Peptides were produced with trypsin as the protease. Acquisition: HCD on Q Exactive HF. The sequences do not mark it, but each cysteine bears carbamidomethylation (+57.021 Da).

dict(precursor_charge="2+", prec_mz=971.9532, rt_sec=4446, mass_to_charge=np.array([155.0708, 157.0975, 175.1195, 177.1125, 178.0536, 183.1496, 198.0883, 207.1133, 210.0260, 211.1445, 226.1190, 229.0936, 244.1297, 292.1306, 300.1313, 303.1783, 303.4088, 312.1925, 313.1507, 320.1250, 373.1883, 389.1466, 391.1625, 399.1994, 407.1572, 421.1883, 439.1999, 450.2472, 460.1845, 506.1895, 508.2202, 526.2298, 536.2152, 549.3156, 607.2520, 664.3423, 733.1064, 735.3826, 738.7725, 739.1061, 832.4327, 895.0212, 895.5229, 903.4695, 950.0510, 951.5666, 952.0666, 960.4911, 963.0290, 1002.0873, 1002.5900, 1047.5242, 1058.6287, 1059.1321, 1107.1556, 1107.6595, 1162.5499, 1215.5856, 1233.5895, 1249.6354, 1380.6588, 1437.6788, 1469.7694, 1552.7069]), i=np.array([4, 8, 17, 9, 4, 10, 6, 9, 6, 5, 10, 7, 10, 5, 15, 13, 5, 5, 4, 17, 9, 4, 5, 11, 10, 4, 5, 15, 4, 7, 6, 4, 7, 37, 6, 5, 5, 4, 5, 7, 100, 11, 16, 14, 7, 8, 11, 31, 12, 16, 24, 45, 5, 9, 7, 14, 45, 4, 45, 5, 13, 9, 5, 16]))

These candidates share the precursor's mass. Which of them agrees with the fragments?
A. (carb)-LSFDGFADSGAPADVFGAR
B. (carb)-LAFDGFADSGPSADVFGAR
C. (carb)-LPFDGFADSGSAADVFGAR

Option A, (carb)-LSFDGFADSGAPADVFGAR.

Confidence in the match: high, 85%
Peak identities: y8 832.4327, y11 1047.5242, y13 1233.5895, y12 1162.5499, y5 549.3156, y10 960.4911, y1 175.1195, internal-FDG 320.1250, y16 1552.7069, y4 450.2472, y9 903.4695, y14 1380.6588, y3 303.1783, internal-SFDG 407.1572, b2 244.1297, b2-H2O 226.1190, b3-H2O 373.1883, y15 1437.6788, b1 157.0975, y6 664.3423, internal-DGFA 391.1625, y7 735.3826, internal-SGAP 313.1507, y13-H2O 1215.5856